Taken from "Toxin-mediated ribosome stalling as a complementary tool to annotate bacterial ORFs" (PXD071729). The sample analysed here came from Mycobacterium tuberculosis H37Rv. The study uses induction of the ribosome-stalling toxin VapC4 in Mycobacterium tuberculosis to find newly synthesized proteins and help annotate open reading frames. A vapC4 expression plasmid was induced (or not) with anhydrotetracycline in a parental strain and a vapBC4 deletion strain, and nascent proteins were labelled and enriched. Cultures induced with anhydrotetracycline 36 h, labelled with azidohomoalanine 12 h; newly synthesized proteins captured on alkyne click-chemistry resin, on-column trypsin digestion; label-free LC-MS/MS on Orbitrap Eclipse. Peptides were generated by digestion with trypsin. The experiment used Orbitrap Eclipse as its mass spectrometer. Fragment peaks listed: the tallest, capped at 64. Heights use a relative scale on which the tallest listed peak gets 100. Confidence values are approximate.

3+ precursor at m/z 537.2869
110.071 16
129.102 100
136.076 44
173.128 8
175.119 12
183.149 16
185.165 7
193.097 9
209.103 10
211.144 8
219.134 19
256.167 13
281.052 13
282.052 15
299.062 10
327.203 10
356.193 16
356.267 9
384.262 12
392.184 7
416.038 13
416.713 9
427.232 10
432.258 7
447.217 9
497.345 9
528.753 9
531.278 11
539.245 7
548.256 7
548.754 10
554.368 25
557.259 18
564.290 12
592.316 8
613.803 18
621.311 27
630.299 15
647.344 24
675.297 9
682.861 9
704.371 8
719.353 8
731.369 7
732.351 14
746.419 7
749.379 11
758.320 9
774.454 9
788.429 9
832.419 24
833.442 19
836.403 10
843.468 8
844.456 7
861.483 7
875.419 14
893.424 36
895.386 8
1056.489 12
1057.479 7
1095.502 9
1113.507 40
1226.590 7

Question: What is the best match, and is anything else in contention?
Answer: KVGVIGYGSQGHAHSL
P(correct): 99%
Runners-up: n/a

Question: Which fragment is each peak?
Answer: imm. H at 110.071 | imm. Y at 136.076 | internal-HA at 209.103 | b2-NH3 at 211.144 | y2 at 219.134 | internal-VGV at 256.167 | internal-GVIG at 327.203 | y3 at 356.193 | a4 at 356.267 | b4 at 384.262 | y4 at 427.232 | y9++ at 447.217 | b5 at 497.345 | y10++ at 528.753 | p-H2O+++ at 531.278 | y11-H2O++ at 548.256 | b6 at 554.368 | y11++ at 557.259 | y5 at 564.290 | b12++ at 592.316 | y12++ at 613.803 | y6 at 621.311 | y7-NH3 at 732.351 | b8 at 774.454 | y8 at 836.403 | b9-H2O at 843.468 | b9-NH3 at 844.456 | b9 at 861.483 | y9-H2O at 875.419 | y9 at 893.424 | y10 at 1056.489 | y11-H2O at 1095.502 | y11 at 1113.507 | y12 at 1226.590

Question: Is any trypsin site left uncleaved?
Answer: Missed sites: 1, after K1.

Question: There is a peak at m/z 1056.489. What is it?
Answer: The annotation at m/z 1056.489 is y10, which stands for the last 10 residues (YGSQGHAHSL), charge 1+.

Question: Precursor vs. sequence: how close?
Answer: Referenced to the computed m/z of 537.2864, the error is +1.0 ppm.